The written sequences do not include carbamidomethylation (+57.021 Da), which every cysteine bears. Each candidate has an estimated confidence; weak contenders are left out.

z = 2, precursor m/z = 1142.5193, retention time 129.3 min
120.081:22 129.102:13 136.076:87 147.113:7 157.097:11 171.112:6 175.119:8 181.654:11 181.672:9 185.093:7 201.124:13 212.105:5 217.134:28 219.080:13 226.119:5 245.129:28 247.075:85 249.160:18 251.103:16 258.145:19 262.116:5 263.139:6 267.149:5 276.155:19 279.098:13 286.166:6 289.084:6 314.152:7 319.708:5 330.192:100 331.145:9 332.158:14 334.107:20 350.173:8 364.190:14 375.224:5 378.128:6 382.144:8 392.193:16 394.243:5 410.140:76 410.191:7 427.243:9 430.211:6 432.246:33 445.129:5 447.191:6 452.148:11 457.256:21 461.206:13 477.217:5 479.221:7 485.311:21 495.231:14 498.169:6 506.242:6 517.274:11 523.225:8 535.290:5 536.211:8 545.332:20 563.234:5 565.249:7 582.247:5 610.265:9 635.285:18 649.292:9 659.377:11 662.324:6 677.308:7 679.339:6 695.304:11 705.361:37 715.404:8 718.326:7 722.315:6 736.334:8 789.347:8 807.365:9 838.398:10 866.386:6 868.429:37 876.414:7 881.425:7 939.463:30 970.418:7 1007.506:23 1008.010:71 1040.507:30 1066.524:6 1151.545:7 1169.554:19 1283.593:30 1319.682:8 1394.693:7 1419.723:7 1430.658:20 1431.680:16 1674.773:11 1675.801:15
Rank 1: MDYLSPFFNETAYCLGVEK, 0.99
Modified residues: only the fixed ones; Error: +0.5 ppm; Backbone bonds with an ion: 16 of 18; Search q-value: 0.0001; Source protein: NADH-quinone oxidoreductase subunit D (nuoD, P9WJH5); Location: 98-116; Taxon: Mycobacterium tuberculosis; Neutral mass: 2283.024 Da; Order taken from the database: M1-D2, P6-F7
Fragment assignments: {"147.11": "y1", "276.16": "y2", "375.22": "y3", "432.25": "y4", "545.33": "y5", "705.36": "y6", "868.43": "y7", "939.46": "y8", "1040.51": "y9", "1169.55": "y10", "1283.59": "y11", "1430.66": "y12", "1674.77": "y14", "881.43": "y15^2", "247.08": "b2", "410.14": "b3", "523.23": "b4", "610.27": "b5", "129.10": "y1-H2O", "258.15": "y2-H2O", "1151.55": "y10-H2O", "219.08": "a2", "382.14": "a3", "495.23": "a4", "157.10": "internal-GV", "171.11": "internal-LG", "185.09": "internal-SP", "201.12": "internal-LS", "217.13": "internal-PF-CO", "245.13": "internal-PF", "251.10": "internal-DY-CO", "279.10": "internal-DY", "314.15": "internal-SPF-H2O", "331.15": "internal-CLG", "332.16": "internal-SPF", "364.19": "internal-YLS", "430.21": "internal-CLGV", "506.24": "internal-PFFN", "635.29": "internal-PFFNE", "736.33": "internal-PFFNET", "120.08": "immonium F", "136.08": "immonium Y"}

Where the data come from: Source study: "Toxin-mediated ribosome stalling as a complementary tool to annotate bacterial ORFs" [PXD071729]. Source organism: Mycobacterium tuberculosis H37Rv. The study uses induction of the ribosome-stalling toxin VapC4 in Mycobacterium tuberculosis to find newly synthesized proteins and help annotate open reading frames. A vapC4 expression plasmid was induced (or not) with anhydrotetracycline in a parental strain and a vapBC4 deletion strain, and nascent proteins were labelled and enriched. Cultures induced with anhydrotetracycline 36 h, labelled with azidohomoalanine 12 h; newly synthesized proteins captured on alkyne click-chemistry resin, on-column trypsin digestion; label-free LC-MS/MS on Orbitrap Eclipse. Digestion of the proteins employed trypsin. The peptides were measured on Orbitrap Eclipse.